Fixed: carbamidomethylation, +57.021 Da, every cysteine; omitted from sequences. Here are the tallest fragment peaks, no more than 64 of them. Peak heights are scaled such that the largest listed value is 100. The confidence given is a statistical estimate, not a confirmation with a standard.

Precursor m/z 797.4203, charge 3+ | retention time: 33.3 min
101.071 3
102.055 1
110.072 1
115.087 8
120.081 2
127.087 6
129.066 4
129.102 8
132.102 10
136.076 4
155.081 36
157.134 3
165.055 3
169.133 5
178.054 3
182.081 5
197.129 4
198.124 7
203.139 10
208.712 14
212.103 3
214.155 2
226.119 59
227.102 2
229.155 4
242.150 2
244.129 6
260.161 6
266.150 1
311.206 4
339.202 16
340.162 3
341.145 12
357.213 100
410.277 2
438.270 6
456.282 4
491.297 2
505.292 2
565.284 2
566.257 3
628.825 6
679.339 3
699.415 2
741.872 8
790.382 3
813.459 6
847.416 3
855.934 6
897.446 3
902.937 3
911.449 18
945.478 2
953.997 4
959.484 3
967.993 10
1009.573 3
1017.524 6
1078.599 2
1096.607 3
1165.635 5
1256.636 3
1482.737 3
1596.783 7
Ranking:
1) RVKVSENPVSCPENPQLVPGAL (99%)
Theoretical neutral mass: 2389.2424 Da; Error: -1.4 ppm; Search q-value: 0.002
Matched peaks:
101.071 3 Q immonium
102.055 1 E immonium
110.072 1 ?
115.087 8 ?
120.081 2 b2-17(2+)
127.087 6 int. PG-28
129.066 4 int. GA
129.102 8 ?
132.102 10 y1
136.076 4 ?
155.081 36 int. PG
157.134 3 ?
165.055 3 ?
169.133 5 int. PV-28
178.054 3 ?
182.081 5 ?
197.129 4 int. PV
198.124 7 int. PQ-28
203.139 10 y2
208.712 14 ?
212.103 3 int. NP
214.155 2 ?
226.119 59 int. PQ
227.102 2 int. PE
229.155 4 ?
242.150 2 y3-18
244.129 6 ?
260.161 6 y3
266.150 1 ?
311.206 4 ?
339.202 16 y4-18
340.162 3 int. NPQ
341.145 12 int. ENP
357.213 100 y4
410.277 2 ?
438.270 6 int. PQLV
456.282 4 y5
491.297 2 ?
505.292 2 b9(2+)
565.284 2 ?
566.257 3 int. PENPQ
628.825 6 b11(2+)
679.339 3 int. PENPQL
699.415 2 b6
741.872 8 b13(2+)
790.382 3 b14-17(2+)
813.459 6 b7
847.416 3 b15(2+)
855.934 6 ?
897.446 3 ?
902.937 3 b16-17(2+)
911.449 18 b16(2+)
945.478 2 ?
953.997 4 ?
959.484 3 b17-17(2+)
967.993 10 b17(2+)
1009.573 3 b9
1017.524 6 b18(2+)
1078.599 2 b10-18
1096.607 3 b10
1165.635 5 ?
1256.636 3 b11
1482.737 3 b13
1596.783 7 b14

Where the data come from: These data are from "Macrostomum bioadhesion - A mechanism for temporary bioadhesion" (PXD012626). The sample derives from Macrostomum lignano. Sample details: strain: DV1; material: adhesive footprints. The digestion used chymotrypsin. The instrument was Q Exactive, and the fragmentation method was HCD.